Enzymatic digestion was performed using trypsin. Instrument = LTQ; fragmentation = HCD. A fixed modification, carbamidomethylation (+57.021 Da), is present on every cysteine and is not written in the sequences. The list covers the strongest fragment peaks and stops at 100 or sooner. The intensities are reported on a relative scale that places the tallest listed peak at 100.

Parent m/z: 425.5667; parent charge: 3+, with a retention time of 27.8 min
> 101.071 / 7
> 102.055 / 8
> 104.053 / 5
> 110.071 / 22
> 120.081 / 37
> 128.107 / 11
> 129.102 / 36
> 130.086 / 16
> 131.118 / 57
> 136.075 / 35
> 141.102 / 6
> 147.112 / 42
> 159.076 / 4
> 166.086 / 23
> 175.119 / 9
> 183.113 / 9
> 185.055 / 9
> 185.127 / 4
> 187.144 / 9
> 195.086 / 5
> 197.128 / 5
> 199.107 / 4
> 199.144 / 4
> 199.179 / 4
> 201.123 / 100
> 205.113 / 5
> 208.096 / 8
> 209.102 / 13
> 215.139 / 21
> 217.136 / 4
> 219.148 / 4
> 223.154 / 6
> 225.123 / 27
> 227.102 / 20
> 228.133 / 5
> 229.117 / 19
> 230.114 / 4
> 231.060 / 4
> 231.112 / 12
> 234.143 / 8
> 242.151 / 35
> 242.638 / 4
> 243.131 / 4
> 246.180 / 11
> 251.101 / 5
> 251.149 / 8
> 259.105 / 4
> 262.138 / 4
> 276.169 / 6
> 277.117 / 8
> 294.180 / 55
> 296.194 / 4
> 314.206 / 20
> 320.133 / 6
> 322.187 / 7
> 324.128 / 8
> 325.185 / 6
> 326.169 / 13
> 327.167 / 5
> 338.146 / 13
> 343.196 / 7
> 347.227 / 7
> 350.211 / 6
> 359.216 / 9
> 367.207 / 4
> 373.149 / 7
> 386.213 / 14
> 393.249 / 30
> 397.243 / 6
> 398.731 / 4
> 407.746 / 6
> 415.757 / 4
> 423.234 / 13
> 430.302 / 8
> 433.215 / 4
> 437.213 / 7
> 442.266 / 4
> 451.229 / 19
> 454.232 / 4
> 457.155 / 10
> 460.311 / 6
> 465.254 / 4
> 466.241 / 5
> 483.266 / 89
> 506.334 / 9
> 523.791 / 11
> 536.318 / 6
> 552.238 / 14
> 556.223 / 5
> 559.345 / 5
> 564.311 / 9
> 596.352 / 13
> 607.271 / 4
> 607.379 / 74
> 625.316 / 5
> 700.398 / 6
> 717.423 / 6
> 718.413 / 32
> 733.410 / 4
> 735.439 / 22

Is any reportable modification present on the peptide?
No.

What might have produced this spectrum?
DLLEAHIPPGGR
Certainty: 99%
Also possible: none close

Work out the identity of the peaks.
Imm-E = 102.06 | Imm-H = 110.07 | y1 = 175.12 | a2 = 201.12 | b2 = 229.12 | a3 = 314.21 | internal EAH-H2O = 320.13 | internal AHI = 322.19 | internal EAH = 338.15 | y7++ = 367.21 | y4 = 386.21 | internal LEAH = 451.23 | y5-NH3 = 466.24 | y5 = 483.27 | y10++ = 523.79 | y6 = 596.35 | y7 = 733.41

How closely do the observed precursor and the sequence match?
The calculated m/z is 425.5666, so the error is +0.3 ppm.

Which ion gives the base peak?
The peak at m/z 201.123 belongs to a2, i.e. the first 2 residues (DL), charge 1+, minus CO.